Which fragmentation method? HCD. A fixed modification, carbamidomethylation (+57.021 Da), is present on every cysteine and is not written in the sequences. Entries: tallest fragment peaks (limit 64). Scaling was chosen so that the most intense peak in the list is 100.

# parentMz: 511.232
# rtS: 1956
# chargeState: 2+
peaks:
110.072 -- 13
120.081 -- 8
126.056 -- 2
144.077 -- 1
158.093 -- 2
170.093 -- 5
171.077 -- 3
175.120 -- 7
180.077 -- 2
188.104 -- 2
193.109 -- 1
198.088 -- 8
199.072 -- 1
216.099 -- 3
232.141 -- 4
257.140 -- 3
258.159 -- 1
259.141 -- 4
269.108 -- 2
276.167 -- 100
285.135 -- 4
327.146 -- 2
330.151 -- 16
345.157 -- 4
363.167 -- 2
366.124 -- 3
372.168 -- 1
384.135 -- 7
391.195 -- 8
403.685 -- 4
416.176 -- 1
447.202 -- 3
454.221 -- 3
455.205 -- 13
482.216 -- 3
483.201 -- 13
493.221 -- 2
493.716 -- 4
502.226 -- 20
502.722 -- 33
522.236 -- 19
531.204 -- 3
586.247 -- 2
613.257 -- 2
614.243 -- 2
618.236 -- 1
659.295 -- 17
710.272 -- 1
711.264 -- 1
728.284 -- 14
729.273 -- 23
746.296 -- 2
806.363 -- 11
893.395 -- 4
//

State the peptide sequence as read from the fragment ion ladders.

Precursor neutral mass is 1020.449 Da (m/z 511.232, charge state 2+).

Start at 19.018 (water plus a proton) and follow the y series from the C-terminus:
y1 175.120: +156.102 = R
y2 276.167: +101.047 = T
y3 391.195: +115.028 = D
y4 522.236: +131.041 = M
y5 659.295: +137.059 = H
y6 806.363: +147.068 = F
y7 893.395: +87.032 = S
From the last y ion up to MH+: 128.06 = Q

b series | from N-terminus | start H+ (1.007):
b2 216.099: +215.092 = a gap that may be N + T, or Q + S (this step gives no order)
b3 363.167: +147.068 = F
b? 746.296: +383.129 = residues left unassigned
Spacing between the final b ion and MH+ minus water: 257.15 = a gap that may be E + K, or R + T (this step gives no order)

Assigned peptide QSFHMDTR, theoretical mass 1020.445 Da.

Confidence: almost certain
Peaks accounted for:
276.167 → y2
502.722 → parent-NH3^2
729.273 → b6-NH3
502.226 → parent-H2O^2
522.236 → y4
659.295 → y5
330.151 → y5^2
728.284 → b6-H2O
110.072 → immonium H
483.201 → b4-NH3
806.363 → y6
198.088 → b2-H2O
120.081 → immonium F
391.195 → y3
384.135 → internal HMD
175.120 → y1
285.135 → internal FH
259.141 → y2-NH3
403.685 → y6^2
893.395 → y7
345.157 → b3-H2O
482.216 → b4-H2O
531.204 → internal FHMD
216.099 → b2
447.202 → y7^2
257.140 → internal FH-CO
614.243 → b5-NH3
158.093 → y1-NH3
269.108 → internal HM
188.104 → a2
746.296 → b6
613.257 → b5-H2O
363.167 → b3
199.072 → b2-NH3
258.159 → y2-H2O
372.168 → internal SFH
416.176 → internal FHM